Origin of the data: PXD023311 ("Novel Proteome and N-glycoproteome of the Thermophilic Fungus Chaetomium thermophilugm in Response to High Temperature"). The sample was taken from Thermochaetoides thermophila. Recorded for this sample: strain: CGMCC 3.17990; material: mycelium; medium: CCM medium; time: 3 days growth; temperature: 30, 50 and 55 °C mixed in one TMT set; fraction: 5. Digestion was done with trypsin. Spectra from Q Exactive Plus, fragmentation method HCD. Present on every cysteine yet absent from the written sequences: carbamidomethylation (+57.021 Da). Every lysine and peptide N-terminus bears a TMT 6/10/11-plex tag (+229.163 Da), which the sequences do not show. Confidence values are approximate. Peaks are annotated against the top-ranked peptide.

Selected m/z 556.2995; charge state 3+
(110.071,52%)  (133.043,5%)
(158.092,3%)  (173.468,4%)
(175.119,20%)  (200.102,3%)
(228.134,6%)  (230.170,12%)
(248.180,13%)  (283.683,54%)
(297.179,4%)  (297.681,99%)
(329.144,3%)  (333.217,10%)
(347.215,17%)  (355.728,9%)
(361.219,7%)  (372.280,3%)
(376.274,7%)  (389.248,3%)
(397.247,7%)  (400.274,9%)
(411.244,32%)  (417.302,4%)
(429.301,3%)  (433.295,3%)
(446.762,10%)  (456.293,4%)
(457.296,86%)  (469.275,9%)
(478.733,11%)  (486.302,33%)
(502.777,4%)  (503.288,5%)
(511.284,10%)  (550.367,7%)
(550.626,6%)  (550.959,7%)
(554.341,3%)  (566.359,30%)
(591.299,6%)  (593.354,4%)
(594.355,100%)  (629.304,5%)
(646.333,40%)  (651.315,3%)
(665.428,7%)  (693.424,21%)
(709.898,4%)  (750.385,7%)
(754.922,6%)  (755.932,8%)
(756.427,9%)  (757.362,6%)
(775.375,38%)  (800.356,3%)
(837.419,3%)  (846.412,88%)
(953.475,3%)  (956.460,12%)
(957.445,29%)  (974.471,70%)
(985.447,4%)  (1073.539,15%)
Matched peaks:
175.119 → y1
389.248 → y3
486.302 → y4
646.333 → y5
775.375 → y6
846.412 → y7
974.471 → y8
1073.539 → y9
400.274 → b2
457.296 → b3
594.355 → b4
297.681 → b4^2
693.424 → b5
347.215 → b5^2
411.244 → b6^2
446.762 → b7^2
511.284 → b8^2
591.299 → b9^2
158.092 → y1-NH3
469.275 → y4-NH3
629.304 → y5-NH3
757.362 → y6-H2O
956.460 → y8-H2O
957.445 → y8-NH3
478.733 → y8-H2O^2
372.280 → a2
429.301 → a3
566.359 → a4
665.428 → a5
550.626 → precursor-NH3^3
200.102 → internal QA
228.134 → internal VQ
329.144 → internal QAE
110.071 → H immonium
133.043 → C(cam) immonium
230.170 → cleaved tag
550.959 → precursor-NH3^3 13C
What it could be:
  GLGHVQAECPTLR (99%)
PTMs: only the fixed ones | Precursor mass error: -3.4 ppm | Source protein: CCHC-type domain-containing protein (CTHT_0047210, G0S9U5) | Protein positions: 19-31 | Observed mass: 1665.877 Da | Order taken from the database: G1-L2, T11-L12